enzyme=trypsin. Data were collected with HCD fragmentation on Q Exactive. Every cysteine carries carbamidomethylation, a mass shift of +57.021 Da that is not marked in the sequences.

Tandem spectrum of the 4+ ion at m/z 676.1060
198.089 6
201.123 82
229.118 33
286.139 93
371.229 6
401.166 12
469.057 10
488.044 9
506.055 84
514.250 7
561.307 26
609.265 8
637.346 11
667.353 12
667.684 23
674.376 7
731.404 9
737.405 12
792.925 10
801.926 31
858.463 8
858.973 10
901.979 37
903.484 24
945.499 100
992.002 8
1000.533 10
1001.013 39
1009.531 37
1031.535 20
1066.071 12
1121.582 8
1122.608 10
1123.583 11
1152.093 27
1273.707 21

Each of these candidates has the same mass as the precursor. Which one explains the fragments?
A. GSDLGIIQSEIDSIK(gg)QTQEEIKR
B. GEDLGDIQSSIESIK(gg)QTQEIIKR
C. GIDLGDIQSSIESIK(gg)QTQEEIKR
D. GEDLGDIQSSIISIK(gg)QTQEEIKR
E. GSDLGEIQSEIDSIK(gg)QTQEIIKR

GIDLGDIQSSIESIK(gg)QTQEEIKR, labeled C. Looking at matched b and y ions, we get 6 for A, 0 for B, 14 for C, 6 for D and 0 for E.

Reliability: very strong
Fragment annotation: 674.376 is y_5+, 903.484 is y_7+, 1031.535 is y_8+, 637.346 is y_9++, 737.405 is y_11++, 801.926 is y_12++, 858.463 is y_13++, 901.979 is y_14++, 945.499 is y_15++, 1009.531 is y_16++, 1066.071 is y_17++, 1123.583 is y_18++, 1152.093 is y_19++, 286.139 is b_3+, 792.925 is y_12-H2O++, 1000.533 is y_16-H2O++, 1001.013 is y_16-NH3++, 201.123 is SI internal, 229.118 is ID internal, 371.229 is EIK internal, 401.166 is DLGD internal